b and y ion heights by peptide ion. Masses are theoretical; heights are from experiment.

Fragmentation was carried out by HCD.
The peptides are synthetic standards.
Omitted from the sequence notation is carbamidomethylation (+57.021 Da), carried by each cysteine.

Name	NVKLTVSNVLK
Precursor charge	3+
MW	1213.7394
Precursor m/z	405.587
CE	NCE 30
|| m/e || RA || label ||
|| 147.113 || 0.27 || y1+ ||
|| 214.119 || 0.13 || b2+ ||
|| 260.197 || 0.39 || y2+ ||
|| 278.676 || 0.03 || b5++ ||
|| 280.674 || 0.02 || y5++ ||
|| 342.214 || 0.13 || b3+ ||
|| 359.265 || 0.15 || y3+ ||
|| 371.727 || 0.02 || b7++ ||
|| 455.298 || 0.14 || b4+ ||
|| 473.308 || 0.20 || y4+ ||
|| 556.345 || 0.34 || b5+ ||
|| 560.340 || 1.00 || y5+ ||
|| 655.414 || 0.07 || b6+ ||
|| 659.409 || 0.29 || y6+ ||
|| 742.446 || 0.04 || b7+ ||
|| 760.456 || 0.14 || y7+ ||
|| 856.489 || 0.03 || b8+ ||
|| 873.540 || 0.05 || y8+ ||

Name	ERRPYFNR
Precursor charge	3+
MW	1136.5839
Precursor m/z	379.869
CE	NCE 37
|| m/e || RA || label ||
|| 175.119 || 0.60 || y1+ ||
|| 218.619 || 0.02 || y3++ ||
|| 221.630 || 0.14 || b3++ ||
|| 270.156 || 0.05 || b4++ ||
|| 286.151 || 0.11 || b2+ ||
|| 289.162 || 0.46 || y2+ ||
|| 348.677 || 0.05 || y5++ ||
|| 351.688 || 0.12 || b5++ ||
|| 425.222 || 0.70 || b6++ ||
|| 426.727 || 0.15 || y6++ ||
|| 436.230 || 1.00 || y3+ ||
|| 442.252 || 0.02 || b3+ ||
|| 482.243 || 0.09 || b7++ ||
|| 599.294 || 0.46 || y4+ ||
|| 696.346 || 0.35 || y5+ ||
|| 702.368 || 0.02 || b5+ ||

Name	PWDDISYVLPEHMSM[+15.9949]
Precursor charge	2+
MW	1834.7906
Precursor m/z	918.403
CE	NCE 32
|| m/e || RA || label ||
|| 166.053 || 0.06 || y1+ ||
|| 253.085 || 0.10 || y2+ ||
|| 284.139 || 0.46 || b2+ ||
|| 384.126 || 0.07 || y3+ ||
|| 399.166 || 0.40 || b3+ ||
|| 514.193 || 1.00 || b4+ ||
|| 521.185 || 0.28 || y4+ ||
|| 627.277 || 0.19 || b5+ ||
|| 714.309 || 0.10 || b6+ ||
|| 747.280 || 0.82 || y6+ ||
|| 860.364 || 0.31 || y7+ ||
|| 877.373 || 0.07 || b7+ ||
|| 959.432 || 0.13 || y8+ ||
|| 976.441 || 0.11 || b8+ ||
|| 1122.496 || 0.04 || y9+ ||
|| 1209.528 || 0.17 || y10+ ||
|| 1437.639 || 0.04 || y12+ ||
|| 1552.666 || 0.06 || y13+ ||

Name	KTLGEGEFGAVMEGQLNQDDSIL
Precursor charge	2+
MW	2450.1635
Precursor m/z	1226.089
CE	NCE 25
|| m/e || RA || label ||
|| 230.150 || 0.05 || b2+ ||
|| 245.186 || 0.05 || y2+ ||
|| 343.234 || 0.12 || b3+ ||
|| 400.255 || 0.05 || b4+ ||
|| 529.298 || 0.17 || b5+ ||
|| 562.272 || 0.06 || y5+ ||
|| 690.330 || 0.18 || y6+ ||
|| 715.362 || 0.29 || b7+ ||
|| 804.373 || 0.22 || y7+ ||
|| 862.430 || 0.41 || b8+ ||
|| 881.427 || 0.09 || b17++ ||
|| 917.457 || 0.16 || y8+ ||
|| 919.452 || 0.13 || b9+ ||
|| 945.457 || 0.23 || b18++ ||
|| 990.489 || 0.48 || b10+ ||
|| 1002.970 || 0.20 || b19++ ||
|| 1045.516 || 0.11 || y9+ ||
|| 1060.484 || 0.29 || b20++ ||
|| 1089.557 || 1.00 || b11+ ||
|| 1102.537 || 0.27 || y10+ ||
|| 1104.000 || 0.42 || b21++ ||
|| 1160.542 || 0.51 || b22++ ||
|| 1220.598 || 0.36 || b12+ ||
|| 1231.580 || 0.21 || y11+ ||
|| 1349.641 || 0.27 || b13+ ||
|| 1362.621 || 0.19 || y12+ ||
|| 1534.721 || 0.07 || b15+ ||

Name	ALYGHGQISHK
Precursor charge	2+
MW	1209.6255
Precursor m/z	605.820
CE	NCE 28
|| m/e || RA || label ||
|| 147.113 || 0.13 || y1+ ||
|| 185.128 || 0.19 || b2+ ||
|| 284.172 || 0.14 || y2+ ||
|| 348.192 || 0.04 || b3+ ||
|| 371.204 || 0.14 || y3+ ||
|| 403.717 || 0.27 || y7++ ||
|| 405.213 || 0.04 || b4+ ||
|| 432.228 || 0.25 || y8++ ||
|| 484.288 || 0.05 || y4+ ||
|| 513.759 || 1.00 || y9++ ||
|| 532.767 || 0.15 || b10++ ||
|| 542.272 || 0.30 || b5+ ||
|| 570.301 || 0.20 || y10++ ||
|| 599.294 || 0.05 || b6+ ||
|| 612.346 || 0.03 || y5+ ||
|| 669.368 || 0.33 || y6+ ||
|| 727.352 || 0.10 || b7+ ||
|| 806.427 || 0.18 || y7+ ||
|| 840.436 || 0.12 || b8+ ||
|| 863.448 || 0.37 || y8+ ||
|| 927.468 || 0.14 || b9+ ||
|| 1026.512 || 0.28 || y9+ ||
|| 1064.527 || 0.09 || b10+ ||

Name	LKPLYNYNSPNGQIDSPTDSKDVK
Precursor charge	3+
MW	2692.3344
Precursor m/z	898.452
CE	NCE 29
|| m/e || RA || label ||
|| 147.113 || 0.16 || y1+ ||
|| 242.186 || 0.51 || b2+ ||
|| 246.181 || 0.50 || y2+ ||
|| 339.239 || 0.05 || b3+ ||
|| 361.208 || 0.13 || y3+ ||
|| 445.235 || 0.14 || y8++ ||
|| 488.751 || 0.21 || y9++ ||
|| 546.264 || 0.07 || y10++ ||
|| 576.335 || 0.37 || y5+ ||
|| 602.806 || 0.09 || y11++ ||
|| 615.386 || 0.04 || b5+ ||
|| 681.346 || 0.06 || b12++ ||
|| 691.362 || 0.10 || y6+ ||
|| 695.346 || 0.09 || y13++ ||
|| 745.375 || 0.09 || b13++ ||
|| 792.410 || 0.17 || y7+ ||
|| 800.894 || 0.17 || y15++ ||
|| 844.410 || 0.17 || y16++ ||
|| 889.463 || 0.80 || y8+ ||
|| 901.432 || 0.06 || y17++ ||
|| 976.495 || 0.65 || y9+ ||
|| 982.963 || 0.07 || y18++ ||
|| 1006.536 || 0.11 || b8+ ||
|| 1039.985 || 0.11 || y19++ ||
|| 1059.510 || 0.07 || b19++ ||
|| 1091.521 || 1.00 || y10+ ||
|| 1093.568 || 0.29 || b9+ ||
|| 1121.517 || 0.20 || y20++ ||
|| 1178.059 || 0.04 || y21++ ||
|| 1204.606 || 0.43 || y11+ ||
|| 1226.585 || 0.63 || y22++ ||
|| 1304.663 || 0.08 || b11+ ||
|| 1389.686 || 0.07 || y13+ ||
|| 1489.743 || 0.10 || b13+ ||
|| 1600.781 || 0.12 || y15+ ||
|| 1602.828 || 0.04 || b14+ ||
|| 1687.813 || 0.04 || y16+ ||

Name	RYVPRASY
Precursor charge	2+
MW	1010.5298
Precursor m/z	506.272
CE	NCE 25
|| m/e || RA || label ||
|| 182.081 || 0.58 || y1+ ||
|| 269.113 || 0.60 || y2+ ||
|| 320.172 || 0.09 || b2+ ||
|| 336.701 || 0.92 || b5++ ||
|| 340.150 || 0.13 || y3+ ||
|| 372.219 || 0.32 || b6++ ||
|| 415.735 || 0.66 || b7++ ||
|| 419.240 || 0.58 || b3+ ||
|| 692.373 || 0.30 || y6+ ||
|| 855.436 || 1.00 || y7+ ||

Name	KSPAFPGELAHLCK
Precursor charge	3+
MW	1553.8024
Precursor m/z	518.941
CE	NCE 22
|| m/e || RA || label ||
|| 147.113 || 0.04 || y1+ ||
|| 216.134 || 0.18 || b2+ ||
|| 279.147 || 0.03 || y4++ ||
|| 307.143 || 0.03 || y2+ ||
|| 314.665 || 0.03 || y5++ ||
|| 371.207 || 0.09 || y6++ ||
|| 384.224 || 0.02 || b4+ ||
|| 407.708 || 0.04 || b8++ ||
|| 420.228 || 0.04 || y3+ ||
|| 435.729 || 0.01 || y7++ ||
|| 464.250 || 0.03 || b9++ ||
|| 499.769 || 0.02 || b10++ ||
|| 512.766 || 0.18 || y9++ ||
|| 531.293 || 0.08 || b5+ ||
|| 557.286 || 0.08 || y4+ ||
|| 568.298 || 0.04 || b11++ ||
|| 586.300 || 0.08 || y10++ ||
|| 621.819 || 0.03 || y11++ ||
|| 624.840 || 0.02 || b12++ ||
|| 628.324 || 0.11 || y5+ ||
|| 670.345 || 1.00 || y12++ ||
|| 685.367 || 0.03 || b7+ ||
|| 704.856 || 0.10 || b13++ ||
|| 713.861 || 0.69 || y13++ ||
|| 741.408 || 0.03 || y6+ ||
|| 814.409 || 0.09 || b8+ ||
|| 927.493 || 0.04 || b9+ ||
|| 1024.524 || 0.15 || y9+ ||
|| 1171.593 || 0.01 || y10+ ||

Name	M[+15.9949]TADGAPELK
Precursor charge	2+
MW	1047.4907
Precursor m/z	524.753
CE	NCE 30
|| m/e || RA || label ||
|| 147.113 || 0.14 || y1+ ||
|| 249.090 || 0.42 || b2+ ||
|| 260.197 || 0.22 || y2+ ||
|| 320.127 || 0.09 || b3+ ||
|| 435.154 || 0.05 || b4+ ||
|| 486.292 || 0.46 || y4+ ||
|| 557.329 || 0.04 || y5+ ||
|| 563.213 || 0.04 || b6+ ||
|| 614.351 || 0.34 || y6+ ||
|| 729.378 || 0.42 || y7+ ||
|| 789.308 || 0.02 || b8+ ||
|| 800.415 || 1.00 || y8+ ||
|| 901.463 || 0.05 || y9+ ||

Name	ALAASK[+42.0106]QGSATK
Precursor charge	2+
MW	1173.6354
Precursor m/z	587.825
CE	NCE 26
|| m/e || RA || label ||
|| 147.113 || 0.09 || y1+ ||
|| 185.128 || 0.82 || b2+ ||
|| 248.160 || 0.10 || y2+ ||
|| 256.166 || 0.70 || b3+ ||
|| 319.198 || 0.08 || y3+ ||
|| 327.203 || 0.20 || b4+ ||
|| 381.211 || 0.03 || y7++ ||
|| 406.230 || 0.07 || y4+ ||
|| 414.235 || 0.05 || b5+ ||
|| 424.727 || 0.22 || y8++ ||
|| 460.246 || 0.26 || y9++ ||
|| 463.251 || 0.30 || y5+ ||
|| 464.248 || 0.03 || b10++ ||
|| 495.764 || 0.81 || y10++ ||
|| 552.306 || 0.12 || y11++ ||
|| 584.340 || 0.05 || b6+ ||
|| 591.310 || 0.35 || y6+ ||
|| 712.399 || 0.05 || b7+ ||
|| 761.415 || 0.32 || y7+ ||
|| 769.420 || 0.02 || b8+ ||
|| 848.447 || 0.98 || y8+ ||
|| 856.452 || 0.03 || b9+ ||
|| 919.484 || 0.84 || y9+ ||
|| 990.521 || 1.00 || y10+ ||
|| 1028.537 || 0.04 || b11+ ||

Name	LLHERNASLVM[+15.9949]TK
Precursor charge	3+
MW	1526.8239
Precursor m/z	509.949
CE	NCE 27
|| m/e || RA || label ||
|| 147.113 || 0.03 || y1+ ||
|| 227.175 || 0.09 || b2+ ||
|| 248.160 || 0.03 || y2+ ||
|| 325.193 || 0.02 || b5++ ||
|| 364.234 || 0.07 || b3+ ||
|| 382.214 || 0.02 || b6++ ||
|| 395.196 || 0.03 || y3+ ||
|| 417.733 || 0.09 || b7++ ||
|| 461.249 || 0.08 || b8++ ||
|| 494.264 || 0.06 || y4+ ||
|| 517.791 || 0.05 || b9++ ||
|| 518.284 || 0.06 || y9++ ||
|| 567.325 || 0.05 || b10++ ||
|| 582.806 || 0.28 || y10++ ||
|| 607.348 || 0.06 || y5+ ||
|| 640.843 || 0.02 || b11++ ||
|| 651.335 || 1.00 || y11++ ||
|| 694.380 || 0.06 || y6+ ||
|| 707.877 || 0.16 || y12++ ||
|| 879.460 || 0.01 || y8+ ||

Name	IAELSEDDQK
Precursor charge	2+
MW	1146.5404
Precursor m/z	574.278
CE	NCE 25
|| m/e || RA || label ||
|| 147.113 || 0.05 || y1+ ||
|| 185.128 || 1.00 || b2+ ||
|| 275.171 || 0.15 || y2+ ||
|| 314.171 || 0.72 || b3+ ||
|| 361.154 || 0.07 || y6++ ||
|| 390.198 || 0.07 || y3+ ||
|| 417.696 || 0.02 || y7++ ||
|| 427.255 || 0.17 || b4+ ||
|| 482.217 || 0.10 || y8++ ||
|| 505.225 || 0.14 || y4+ ||
|| 514.287 || 0.03 || b5+ ||
|| 517.735 || 0.06 || y9++ ||
|| 634.268 || 0.21 || y5+ ||
|| 643.330 || 0.01 || b6+ ||
|| 721.300 || 0.98 || y6+ ||
|| 758.357 || 0.01 || b7+ ||
|| 834.384 || 0.63 || y7+ ||
|| 873.384 || 0.04 || b8+ ||
|| 963.427 || 0.97 || y8+ ||
|| 1001.442 || 0.01 || b9+ ||
|| 1034.464 || 0.55 || y9+ ||